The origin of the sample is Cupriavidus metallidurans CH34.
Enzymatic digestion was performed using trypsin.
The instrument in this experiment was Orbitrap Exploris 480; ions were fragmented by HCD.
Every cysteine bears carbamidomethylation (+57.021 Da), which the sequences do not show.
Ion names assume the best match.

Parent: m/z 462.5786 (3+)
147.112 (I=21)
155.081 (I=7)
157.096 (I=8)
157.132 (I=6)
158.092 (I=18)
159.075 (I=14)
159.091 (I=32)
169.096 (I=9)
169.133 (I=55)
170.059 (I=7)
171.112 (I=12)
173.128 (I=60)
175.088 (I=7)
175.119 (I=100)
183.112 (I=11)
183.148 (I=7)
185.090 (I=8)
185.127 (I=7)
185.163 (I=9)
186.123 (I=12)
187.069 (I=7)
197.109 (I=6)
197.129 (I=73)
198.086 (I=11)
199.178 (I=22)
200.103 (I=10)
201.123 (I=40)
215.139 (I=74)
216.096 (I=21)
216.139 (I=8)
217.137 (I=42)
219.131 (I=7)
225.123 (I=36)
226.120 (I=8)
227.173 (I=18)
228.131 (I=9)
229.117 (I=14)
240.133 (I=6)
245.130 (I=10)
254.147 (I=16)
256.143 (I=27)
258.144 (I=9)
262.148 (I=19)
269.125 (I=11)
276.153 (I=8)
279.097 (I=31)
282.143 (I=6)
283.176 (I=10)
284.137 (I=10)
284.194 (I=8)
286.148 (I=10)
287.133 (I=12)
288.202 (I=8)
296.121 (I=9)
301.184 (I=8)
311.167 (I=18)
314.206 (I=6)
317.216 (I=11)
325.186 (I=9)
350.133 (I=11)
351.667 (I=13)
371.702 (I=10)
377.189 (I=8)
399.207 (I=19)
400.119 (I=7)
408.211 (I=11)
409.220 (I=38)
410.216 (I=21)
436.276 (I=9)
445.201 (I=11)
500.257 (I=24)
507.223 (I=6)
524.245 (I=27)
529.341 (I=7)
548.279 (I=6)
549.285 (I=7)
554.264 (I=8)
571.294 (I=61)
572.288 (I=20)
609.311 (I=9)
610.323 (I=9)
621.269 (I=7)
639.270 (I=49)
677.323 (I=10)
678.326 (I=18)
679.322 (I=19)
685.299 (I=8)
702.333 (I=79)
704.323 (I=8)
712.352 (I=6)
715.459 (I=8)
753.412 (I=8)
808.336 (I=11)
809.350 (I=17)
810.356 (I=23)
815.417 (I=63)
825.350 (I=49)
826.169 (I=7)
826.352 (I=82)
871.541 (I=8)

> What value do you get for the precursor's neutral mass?
1384.714 Da, which is the difference m/z − 1.00728 multiplied by 3.

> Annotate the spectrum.
y1 +R 175.119; y2 +S 262.148; y3 +H 399.207; y4 +T 500.257; y5 +A 571.294; y5++ 286.148; y6 +M 702.333; y6++ 351.667; y7 +L 815.417; y7++ 408.211; y1-NH3 158.092; y5-NH3 554.264; y6-NH3 685.299; b2-H2O 225.123; b3-H2O 282.143; a2 215.139; int GAS-H2O 198.086; int GAS 216.096; int SIL 314.206

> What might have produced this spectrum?
ELGASILMATHSR, 99%

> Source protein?
N-Formylglutamate amidohydrolase (hutG1, Q1LJF3), residues 61 to 73.

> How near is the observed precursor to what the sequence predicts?
That is an error of +0.5 ppm, since the calculated m/z is 462.5784.

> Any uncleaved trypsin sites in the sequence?
No missed sites.